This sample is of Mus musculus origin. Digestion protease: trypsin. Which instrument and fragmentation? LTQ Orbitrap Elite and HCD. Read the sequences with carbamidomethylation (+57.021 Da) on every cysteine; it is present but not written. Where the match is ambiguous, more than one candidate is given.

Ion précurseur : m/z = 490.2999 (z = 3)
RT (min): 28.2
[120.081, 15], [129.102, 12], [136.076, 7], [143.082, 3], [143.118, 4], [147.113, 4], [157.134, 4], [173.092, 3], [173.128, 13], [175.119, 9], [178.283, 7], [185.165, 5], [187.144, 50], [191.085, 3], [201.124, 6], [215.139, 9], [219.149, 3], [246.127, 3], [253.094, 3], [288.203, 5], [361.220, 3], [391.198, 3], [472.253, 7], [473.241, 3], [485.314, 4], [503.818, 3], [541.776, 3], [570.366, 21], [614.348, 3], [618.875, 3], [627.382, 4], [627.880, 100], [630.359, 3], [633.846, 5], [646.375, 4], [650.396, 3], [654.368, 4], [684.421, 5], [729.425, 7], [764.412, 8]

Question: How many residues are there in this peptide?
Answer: 13 residues long.

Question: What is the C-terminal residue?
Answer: Arginine, symbol R.

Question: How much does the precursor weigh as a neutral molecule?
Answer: 1467.878 Da, the result of (m/z minus 1.00728) times 3.

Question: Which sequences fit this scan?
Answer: TIDGILLLIGRER
Estimated confidence: 99%
Alternatives: none found

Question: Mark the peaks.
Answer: 175.12 (y1); 485.31 (y8(2+)); 570.37 (y10(2+)); 627.88 (y11(2+)); 684.42 (y12(2+)); 215.14 (b2); 618.88 (y11-18(2+)); 187.14 (a2)

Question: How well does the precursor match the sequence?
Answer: The error is +0.4 ppm, given a calculated m/z of 490.2997.

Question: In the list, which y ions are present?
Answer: y1, y8, y10, y11 and y12.

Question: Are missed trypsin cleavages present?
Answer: After R11; 1 in total.